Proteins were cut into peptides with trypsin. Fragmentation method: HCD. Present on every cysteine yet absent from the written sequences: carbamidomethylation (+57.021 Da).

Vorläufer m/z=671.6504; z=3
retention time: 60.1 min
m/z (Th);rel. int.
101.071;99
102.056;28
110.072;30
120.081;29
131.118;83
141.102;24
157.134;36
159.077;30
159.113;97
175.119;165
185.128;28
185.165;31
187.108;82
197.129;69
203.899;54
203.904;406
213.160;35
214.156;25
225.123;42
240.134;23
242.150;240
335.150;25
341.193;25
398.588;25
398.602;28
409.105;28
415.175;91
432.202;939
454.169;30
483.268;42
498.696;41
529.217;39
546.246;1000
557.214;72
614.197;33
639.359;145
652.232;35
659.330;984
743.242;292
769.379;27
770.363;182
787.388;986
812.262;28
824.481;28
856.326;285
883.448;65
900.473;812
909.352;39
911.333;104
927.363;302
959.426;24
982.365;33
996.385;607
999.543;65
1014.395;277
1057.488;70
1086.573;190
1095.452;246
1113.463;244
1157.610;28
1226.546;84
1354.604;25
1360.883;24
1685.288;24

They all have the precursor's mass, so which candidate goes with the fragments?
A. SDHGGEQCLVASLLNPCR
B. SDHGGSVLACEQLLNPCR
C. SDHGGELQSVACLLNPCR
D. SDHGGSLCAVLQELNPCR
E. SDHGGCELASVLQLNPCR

Option E. The number of matched b and y ions is 7 for A, 9 for B, 7 for C, 7 for D and 19 for E.

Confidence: 99%
Fragment annotation:
- Q immonium, 101.071
- E immonium, 102.056
- H immonium, 110.072
- internal-LA-CO, 157.134
- internal-AS, 159.077
- internal-SV-CO, 159.113
- y1, 175.119
- internal-LA, 185.128
- internal-VL-CO, 185.165
- internal-SV, 187.108
- internal-VL, 213.160
- internal-LQ-CO, 214.156
- internal-LQ, 242.150
- y2, 335.150
- y3-NH3, 415.175
- y3, 432.202
- b5, 454.169
- b10-H2O 2+, 498.696
- y4-NH3, 529.217
- y4, 546.246
- b6, 614.197
- y5, 659.330
- b7, 743.242
- y6-NH3, 770.363
- y6, 787.388
- b8, 856.326
- y7-NH3, 883.448
- y7, 900.473
- b9-H2O, 909.352
- b9, 927.363
- b10-H2O, 996.385
- y8, 999.543
- b10, 1014.395
- y9, 1086.573
- b11-H2O, 1095.452
- b11, 1113.463
- y10, 1157.610
- b12, 1226.546
- b13, 1354.604